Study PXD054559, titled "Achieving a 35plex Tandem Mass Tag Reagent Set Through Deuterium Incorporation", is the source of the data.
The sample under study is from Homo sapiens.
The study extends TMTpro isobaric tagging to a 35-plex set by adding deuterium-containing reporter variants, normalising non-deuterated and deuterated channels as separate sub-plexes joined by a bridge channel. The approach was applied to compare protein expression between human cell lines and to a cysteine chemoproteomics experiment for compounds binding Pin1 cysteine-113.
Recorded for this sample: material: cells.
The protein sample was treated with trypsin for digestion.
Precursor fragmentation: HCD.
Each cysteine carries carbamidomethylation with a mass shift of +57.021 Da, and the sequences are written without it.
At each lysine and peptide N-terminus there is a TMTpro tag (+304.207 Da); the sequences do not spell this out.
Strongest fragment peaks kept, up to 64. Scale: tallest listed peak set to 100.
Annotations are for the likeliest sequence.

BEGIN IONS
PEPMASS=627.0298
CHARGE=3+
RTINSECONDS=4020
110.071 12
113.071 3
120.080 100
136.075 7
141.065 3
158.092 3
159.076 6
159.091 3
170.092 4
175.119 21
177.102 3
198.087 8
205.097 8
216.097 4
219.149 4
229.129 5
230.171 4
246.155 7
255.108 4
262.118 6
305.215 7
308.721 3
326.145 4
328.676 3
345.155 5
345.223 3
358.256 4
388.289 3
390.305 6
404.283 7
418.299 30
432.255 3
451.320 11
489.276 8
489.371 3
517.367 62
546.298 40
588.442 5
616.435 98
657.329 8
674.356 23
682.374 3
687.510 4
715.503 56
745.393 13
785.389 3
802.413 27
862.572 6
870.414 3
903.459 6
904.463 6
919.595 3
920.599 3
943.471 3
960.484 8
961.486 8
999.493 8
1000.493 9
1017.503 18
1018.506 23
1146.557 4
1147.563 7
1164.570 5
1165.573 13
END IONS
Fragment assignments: y1 = 175.119, y2 = 246.155, y3 = 345.223, y4 = 432.255, y5 = 489.276, y6 = 546.298, y7 = 674.356, y8 = 745.393, y9 = 802.413, y10 = 903.459, y11 = 960.484, y12 = 1017.503, y13 = 1164.570, b1 = 418.299, b2 = 517.367, b3 = 616.435, b4 = 715.503, b5 = 862.572, b6 = 919.595, y1-NH3 = 158.092, y2-NH3 = 229.129, y7-NH3 = 657.329, y7-H2O 2+ = 328.676, y9-NH3 = 785.389, y12-H2O = 999.493, y13-H2O = 1146.557, a1 = 390.305, a2 = 489.371, a3 = 588.442, a4 = 687.510, internal GT-H2O = 141.065, internal GT = 159.076, internal FG-CO = 177.102, internal GGT-H2O = 198.087, internal FG = 205.097, internal GGT = 216.097, internal FGG = 262.118, immonium F = 120.080, tag ion = 305.215, y10 iso1 = 904.463, b6 iso1 = 920.599, y11 iso1 = 961.486, y12-H2O iso1 = 1000.493, y12 iso1 = 1018.506
Top candidate: LVVVFGGTGAQGGSVAR (very high)
Mods: only the fixed ones; Chemical formula: C77[13C]7H140N22[15N]2O24; Intensity explained: 87%; Cleavages seen: 16 of 16; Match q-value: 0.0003; Species: Homo sapiens; Measured neutral mass: 1878.068 Da